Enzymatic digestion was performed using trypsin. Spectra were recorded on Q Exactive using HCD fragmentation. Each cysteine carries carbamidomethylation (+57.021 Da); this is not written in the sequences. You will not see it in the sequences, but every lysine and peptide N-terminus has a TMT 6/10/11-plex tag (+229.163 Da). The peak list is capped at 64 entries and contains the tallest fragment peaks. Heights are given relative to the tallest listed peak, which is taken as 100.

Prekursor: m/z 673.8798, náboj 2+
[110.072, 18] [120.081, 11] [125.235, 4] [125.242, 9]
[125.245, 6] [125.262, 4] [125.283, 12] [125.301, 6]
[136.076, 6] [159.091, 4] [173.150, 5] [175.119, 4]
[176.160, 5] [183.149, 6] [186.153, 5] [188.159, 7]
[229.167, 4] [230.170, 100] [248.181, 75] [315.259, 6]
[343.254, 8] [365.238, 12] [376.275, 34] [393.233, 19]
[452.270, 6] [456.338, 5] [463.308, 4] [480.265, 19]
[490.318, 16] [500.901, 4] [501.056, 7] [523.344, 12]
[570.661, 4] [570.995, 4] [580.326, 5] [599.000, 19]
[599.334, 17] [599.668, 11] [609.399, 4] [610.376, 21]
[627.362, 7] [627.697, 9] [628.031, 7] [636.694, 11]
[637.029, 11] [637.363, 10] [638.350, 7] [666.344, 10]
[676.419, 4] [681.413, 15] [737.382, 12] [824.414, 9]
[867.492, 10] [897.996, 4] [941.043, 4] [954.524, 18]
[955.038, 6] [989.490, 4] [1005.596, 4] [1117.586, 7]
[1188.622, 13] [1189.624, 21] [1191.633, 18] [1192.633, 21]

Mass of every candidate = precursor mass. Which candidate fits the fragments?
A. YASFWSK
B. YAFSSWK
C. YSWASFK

Best fit: C

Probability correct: 0.99
Peak identities:
- 230.170: intact tag
- 376.275: y(1)
- 610.376: y(3)
- 480.265: b(2)
- 393.233: b(1)
- 954.524: y(6)
- 681.413: y(4)
- 365.238: a(1)
- 737.382: b(4)
- 523.344: y(2)
- 120.081: Imm-F
- 666.344: b(3)
- 867.492: y(5)
- 824.414: b(5)
- 638.350: a(3)
- 136.076: Imm-Y
- 452.270: a(2)
- 159.091: Imm-W